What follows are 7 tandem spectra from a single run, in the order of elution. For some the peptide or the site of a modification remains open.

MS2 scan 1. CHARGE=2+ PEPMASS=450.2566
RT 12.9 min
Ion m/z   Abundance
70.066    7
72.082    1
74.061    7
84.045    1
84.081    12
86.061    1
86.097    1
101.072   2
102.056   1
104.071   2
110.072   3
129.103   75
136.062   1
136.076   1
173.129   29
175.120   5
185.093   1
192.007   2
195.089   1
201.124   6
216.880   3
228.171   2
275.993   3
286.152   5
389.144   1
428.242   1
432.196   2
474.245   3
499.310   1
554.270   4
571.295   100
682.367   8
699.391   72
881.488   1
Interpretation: TVKPNANR
Match confidence: 75%
Could also be: none of these, probability 25%
What each peak is: 175.120 [y1], 474.245 [y4], 571.295 [y5], 286.152 [y5²⁺], 699.391 [y6], 201.124 [b2], 554.270 [y5-NH3], 682.367 [y6-NH3], 74.061 [a1], 173.129 [a2], 228.171 [int. VK], 70.066 [Imm-P], 72.082 [Imm-V], 84.081 [Imm-K-NH3]

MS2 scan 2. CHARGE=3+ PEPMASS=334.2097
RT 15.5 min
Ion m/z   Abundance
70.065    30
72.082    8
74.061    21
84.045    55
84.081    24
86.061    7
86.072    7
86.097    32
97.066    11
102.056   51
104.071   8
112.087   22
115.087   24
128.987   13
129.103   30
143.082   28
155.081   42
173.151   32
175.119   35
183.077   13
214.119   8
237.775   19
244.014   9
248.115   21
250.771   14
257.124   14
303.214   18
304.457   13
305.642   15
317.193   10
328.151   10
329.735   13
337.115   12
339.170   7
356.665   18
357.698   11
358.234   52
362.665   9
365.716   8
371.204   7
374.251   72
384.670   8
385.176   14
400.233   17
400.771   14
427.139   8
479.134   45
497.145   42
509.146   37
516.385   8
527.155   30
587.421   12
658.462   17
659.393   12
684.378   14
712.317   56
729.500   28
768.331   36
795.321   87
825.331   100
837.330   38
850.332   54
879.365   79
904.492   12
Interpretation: EAAAAALKKK
Match confidence: 90%
Calculated monoisotopic mass: 999.6077 Da
Bonds covered: 6 of 9
What each peak is: 74.061 [y1²⁺], 516.385 [y4], 587.421 [y5], 658.462 [y6], 329.735 [y6²⁺], 729.500 [y7], 400.771 [y8²⁺], 129.103 [y1-H2O], 183.077 [b2-H2O], 102.056 [a1], 84.045 [Imm-E-H2O], 84.081 [Imm-K-NH3], 86.097 [Imm-L/I]

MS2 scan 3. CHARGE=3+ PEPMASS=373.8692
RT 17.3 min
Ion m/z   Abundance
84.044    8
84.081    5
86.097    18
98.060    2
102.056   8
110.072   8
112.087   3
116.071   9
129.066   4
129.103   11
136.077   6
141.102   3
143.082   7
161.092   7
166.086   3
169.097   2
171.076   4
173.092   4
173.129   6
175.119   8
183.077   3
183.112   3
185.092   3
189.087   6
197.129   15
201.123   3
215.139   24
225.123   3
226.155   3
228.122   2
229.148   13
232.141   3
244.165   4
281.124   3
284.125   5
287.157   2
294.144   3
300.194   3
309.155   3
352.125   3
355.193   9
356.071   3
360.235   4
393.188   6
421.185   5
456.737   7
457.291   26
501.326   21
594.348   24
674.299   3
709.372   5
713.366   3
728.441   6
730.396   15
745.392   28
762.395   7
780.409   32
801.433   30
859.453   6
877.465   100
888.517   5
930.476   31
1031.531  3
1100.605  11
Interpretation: ELPADHPKGR
Match confidence: 99%
Calculated monoisotopic mass: 1118.5833 Da
Bonds covered: 8 of 9
What each peak is: 175.119 [y1], 232.141 [y2], 360.235 [y3], 457.291 [y4], 229.148 [y4²⁺], 594.348 [y5], 709.372 [y6], 355.193 [y6²⁺], 780.409 [y7], 877.465 [y8], 762.395 [y7-H2O], 859.453 [y8-H2O], 225.123 [b2-H2O], 102.056 [a1], 215.139 [a2], 141.102 [int. PA-CO], 169.097 [int. PA], 226.155 [int. PK], 284.125 [int. PAD], 421.185 [int. PADH], 84.044 [Imm-E-H2O], 84.081 [Imm-K-NH3], 86.097 [Imm-L/I], 110.072 [Imm-H], 112.087 [Imm-R-NH3]

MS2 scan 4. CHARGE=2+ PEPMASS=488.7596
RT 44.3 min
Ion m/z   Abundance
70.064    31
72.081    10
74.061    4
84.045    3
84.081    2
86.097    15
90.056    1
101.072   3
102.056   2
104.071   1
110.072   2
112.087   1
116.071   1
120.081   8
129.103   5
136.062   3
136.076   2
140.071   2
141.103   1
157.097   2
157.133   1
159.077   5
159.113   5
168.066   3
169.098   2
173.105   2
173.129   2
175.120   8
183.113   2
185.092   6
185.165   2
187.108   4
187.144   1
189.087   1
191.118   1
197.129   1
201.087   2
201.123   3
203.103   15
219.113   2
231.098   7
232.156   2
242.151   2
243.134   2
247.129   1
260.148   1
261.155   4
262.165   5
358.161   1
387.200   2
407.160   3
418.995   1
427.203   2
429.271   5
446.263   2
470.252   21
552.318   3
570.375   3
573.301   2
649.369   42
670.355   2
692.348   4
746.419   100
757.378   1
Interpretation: TEPPTYLR
Match confidence: 35%
Could also be: none of these, probability 65%
What each peak is: 175.120 [y1], 552.318 [y4], 649.369 [y5], 746.419 [y6], 231.098 [b2], 74.061 [a1], 203.103 [a2], 70.064 [Imm-P], 84.045 [Imm-E-H2O], 86.097 [Imm-L/I], 102.056 [Imm-E], 112.087 [Imm-R-NH3], 136.076 [Imm-Y]

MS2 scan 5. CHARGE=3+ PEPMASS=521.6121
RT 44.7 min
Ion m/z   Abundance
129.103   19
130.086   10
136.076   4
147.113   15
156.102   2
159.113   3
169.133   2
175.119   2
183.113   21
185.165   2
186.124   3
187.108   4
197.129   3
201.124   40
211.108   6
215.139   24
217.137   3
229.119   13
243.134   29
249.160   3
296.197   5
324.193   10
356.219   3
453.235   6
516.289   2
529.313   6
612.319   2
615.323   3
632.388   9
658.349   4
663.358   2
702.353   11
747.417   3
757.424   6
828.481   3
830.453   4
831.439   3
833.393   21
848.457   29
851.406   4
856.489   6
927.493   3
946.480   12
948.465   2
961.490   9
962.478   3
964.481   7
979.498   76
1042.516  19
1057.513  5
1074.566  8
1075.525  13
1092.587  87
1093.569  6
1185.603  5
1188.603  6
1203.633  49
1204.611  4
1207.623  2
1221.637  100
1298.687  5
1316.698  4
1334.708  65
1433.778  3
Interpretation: EVIEIMTDRGSGKK
Match confidence: 99%
Calculated monoisotopic mass: 1561.8134 Da
Bonds covered: 9 of 13
What each peak is: 147.113 [y1], 632.388 [y6], 747.417 [y7], 848.457 [y8], 979.498 [y9], 1092.587 [y10], 1221.637 [y11], 1334.708 [y12], 1433.778 [y13], 229.119 [b2], 129.103 [y1-H2O], 130.086 [y1-NH3], 830.453 [y8-H2O], 831.439 [y8-NH3], 961.490 [y9-H2O], 962.478 [y9-NH3], 1074.566 [y10-H2O], 1203.633 [y11-H2O], 1204.611 [y11-NH3], 1316.698 [y12-H2O], 211.108 [b2-H2O], 324.193 [b3-H2O], 453.235 [b4-H2O], 201.124 [a2], 186.124 [int. GK], 215.139 [int. IE-CO], 243.134 [int. IE], 356.219 [int. IEI]

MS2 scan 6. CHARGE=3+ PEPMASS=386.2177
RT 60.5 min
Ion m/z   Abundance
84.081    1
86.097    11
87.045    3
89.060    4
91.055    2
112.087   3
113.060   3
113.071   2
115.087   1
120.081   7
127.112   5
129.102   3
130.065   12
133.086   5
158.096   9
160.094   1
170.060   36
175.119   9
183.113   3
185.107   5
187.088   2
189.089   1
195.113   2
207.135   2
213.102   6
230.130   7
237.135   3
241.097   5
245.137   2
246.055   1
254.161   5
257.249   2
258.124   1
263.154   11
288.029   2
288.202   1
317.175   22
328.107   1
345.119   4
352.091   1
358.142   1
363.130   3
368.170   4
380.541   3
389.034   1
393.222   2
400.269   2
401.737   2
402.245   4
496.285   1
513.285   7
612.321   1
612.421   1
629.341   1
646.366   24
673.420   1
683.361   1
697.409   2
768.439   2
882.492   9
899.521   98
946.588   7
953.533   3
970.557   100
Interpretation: WAPRPFNLR
Match confidence: 98%
Calculated monoisotopic mass: 1155.6301 Da
Bonds covered: 7 of 8
What each peak is: 175.119 [y1], 288.202 [y2], 402.245 [y3], 646.366 [y5], 401.737 [y6²⁺], 899.521 [y7], 970.557 [y8], 258.124 [b2], 629.341 [y5-NH3], 393.222 [y6-NH3²⁺], 882.492 [y7-NH3], 953.533 [y8-NH3], 230.130 [a2], 380.541 [parent-NH3³⁺], 254.161 [int. PR], 612.321 [int. PRPFN], 86.097 [Imm-L/I], 112.087 [Imm-R-NH3], 120.081 [Imm-F]

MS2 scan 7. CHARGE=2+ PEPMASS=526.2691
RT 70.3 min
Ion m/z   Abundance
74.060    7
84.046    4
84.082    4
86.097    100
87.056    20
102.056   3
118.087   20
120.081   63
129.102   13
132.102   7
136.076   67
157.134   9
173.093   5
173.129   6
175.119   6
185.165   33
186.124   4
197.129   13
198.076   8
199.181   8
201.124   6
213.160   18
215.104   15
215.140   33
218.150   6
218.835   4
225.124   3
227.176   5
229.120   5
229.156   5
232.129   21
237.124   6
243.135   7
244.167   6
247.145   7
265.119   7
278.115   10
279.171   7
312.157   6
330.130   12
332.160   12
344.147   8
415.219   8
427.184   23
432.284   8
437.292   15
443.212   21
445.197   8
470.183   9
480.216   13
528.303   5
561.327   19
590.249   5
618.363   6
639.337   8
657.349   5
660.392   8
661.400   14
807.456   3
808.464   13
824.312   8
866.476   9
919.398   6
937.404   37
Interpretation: IVDDITYNV
Match confidence: 80%
Could also be: none of these, probability 20%
What each peak is: 118.087 [y1], 232.129 [y2], 213.160 [b2], 443.212 [b4], 657.349 [b6], 215.104 [y2-NH3], 639.337 [b6-H2O], 185.165 [a2], 415.219 [a4], 330.130 [int. VDD], 344.147 [int. DDI], 445.197 [int. DDIT], 74.060 [Imm-T], 86.097 [Imm-L/I], 87.056 [Imm-N], 136.076 [Imm-Y]

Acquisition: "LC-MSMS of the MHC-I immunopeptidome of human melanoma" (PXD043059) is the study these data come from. The specimen is from Homo sapiens. Sample details: extract: MHC class I immunoprecipitated peptides. The experiment did not involve protease digestion of the sample. The instrument used was orbitrap.